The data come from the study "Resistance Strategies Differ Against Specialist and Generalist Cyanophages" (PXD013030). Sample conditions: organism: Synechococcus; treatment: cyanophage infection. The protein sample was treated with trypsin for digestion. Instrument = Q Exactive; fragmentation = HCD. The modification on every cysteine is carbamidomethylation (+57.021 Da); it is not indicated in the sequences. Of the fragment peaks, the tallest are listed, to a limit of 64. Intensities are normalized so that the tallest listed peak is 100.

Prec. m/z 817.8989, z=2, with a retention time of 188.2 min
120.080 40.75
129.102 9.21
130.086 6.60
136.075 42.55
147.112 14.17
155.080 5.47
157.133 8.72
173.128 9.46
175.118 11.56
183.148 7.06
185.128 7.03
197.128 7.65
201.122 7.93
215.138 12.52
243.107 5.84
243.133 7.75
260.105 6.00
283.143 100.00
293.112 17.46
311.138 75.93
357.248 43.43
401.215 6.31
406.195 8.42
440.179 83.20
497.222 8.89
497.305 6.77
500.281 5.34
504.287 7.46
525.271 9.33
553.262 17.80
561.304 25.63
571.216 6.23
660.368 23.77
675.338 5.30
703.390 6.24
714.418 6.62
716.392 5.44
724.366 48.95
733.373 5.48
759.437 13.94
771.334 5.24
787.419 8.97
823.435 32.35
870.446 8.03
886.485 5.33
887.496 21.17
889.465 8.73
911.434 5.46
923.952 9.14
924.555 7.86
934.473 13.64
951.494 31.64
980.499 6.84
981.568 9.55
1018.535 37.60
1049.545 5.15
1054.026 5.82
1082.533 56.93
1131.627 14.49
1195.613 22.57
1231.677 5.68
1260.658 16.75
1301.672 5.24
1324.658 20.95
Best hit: FYEIMQVYGM(ox)PLK (99%)
Mods: oxidation on M10; Elemental formula: C77H115N15O20S2; Calculated mass: 1633.7884 Da; Precursor mass error: -3.2 ppm; Bond coverage: 10 of 12; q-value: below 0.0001; Stretches of unproven order: F1-Y2, P11-L12
Annotated peaks: 283.143 a2, 440.179 b3, 311.138 b2, 1082.533 y9, 724.366 y6, 357.248 y3, 136.075 Imm-Y, 120.080 Imm-F, 1018.535 y9-CH4SO, 823.435 y7, 951.494 y8, 561.304 y5, 660.368 y6-CH4SO, 1195.613 y10, 887.496 y8-CH4SO, 1324.658 y11, 553.262 b4, 293.112 internal YE, 1260.658 y11-CH4SO, 147.112 y1, 759.437 y7-CH4SO, 934.473 y8-NH3, 215.138 internal EI-CO, 525.271 a4, 129.102 y1-H2O, 406.195 internal YEI, 243.133 internal EI, 504.287 y4, 497.305 y5-CH4SO, 130.086 y1-NH3, 260.105 internal MQ, 911.434 b7